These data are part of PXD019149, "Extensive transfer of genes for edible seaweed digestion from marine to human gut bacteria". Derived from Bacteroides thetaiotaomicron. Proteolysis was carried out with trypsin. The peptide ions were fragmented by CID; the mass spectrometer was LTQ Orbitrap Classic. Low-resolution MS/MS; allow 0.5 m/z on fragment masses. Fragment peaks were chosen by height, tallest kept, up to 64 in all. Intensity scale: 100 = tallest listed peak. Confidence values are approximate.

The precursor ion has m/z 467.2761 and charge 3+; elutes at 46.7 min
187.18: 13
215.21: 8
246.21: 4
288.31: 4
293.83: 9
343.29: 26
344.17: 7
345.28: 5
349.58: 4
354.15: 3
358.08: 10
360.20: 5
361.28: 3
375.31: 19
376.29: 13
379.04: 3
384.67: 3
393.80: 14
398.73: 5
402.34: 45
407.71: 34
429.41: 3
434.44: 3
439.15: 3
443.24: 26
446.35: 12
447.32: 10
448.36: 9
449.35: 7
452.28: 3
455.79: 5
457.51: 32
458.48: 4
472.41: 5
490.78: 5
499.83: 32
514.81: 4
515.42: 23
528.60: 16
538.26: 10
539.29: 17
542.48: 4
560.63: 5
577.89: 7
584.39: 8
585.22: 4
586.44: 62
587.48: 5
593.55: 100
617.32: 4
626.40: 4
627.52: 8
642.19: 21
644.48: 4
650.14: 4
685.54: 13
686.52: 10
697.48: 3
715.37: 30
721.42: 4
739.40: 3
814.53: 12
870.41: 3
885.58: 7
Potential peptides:
1. KTLEN[+0.9840]GAVALGVVK (confidence 95%)
Precursor error: -1.3 ppm; Species: Bacteroides thetaiotaomicron; Measured neutral mass: 1398.806 Da
Interpreted peaks: 246.21 y2 | 402.34 y4 | 515.42 y5 | 586.44 y6 | 293.83 y6^2+ | 685.54 y7 | 379.04 y8^2+ | 472.41 b4 | 644.48 b6 | 715.37 b7 | 358.08 b7^2+ | 814.53 b8 | 885.58 b9 | 443.24 b9^2+ | 499.83 b10^2+ | 528.60 b11^2+ | 626.40 b6-18 | 343.29 b3 or y7^2+ | 407.71 b8^2+ or y9^2+ | 627.52 b13^2+ or y13-18^2+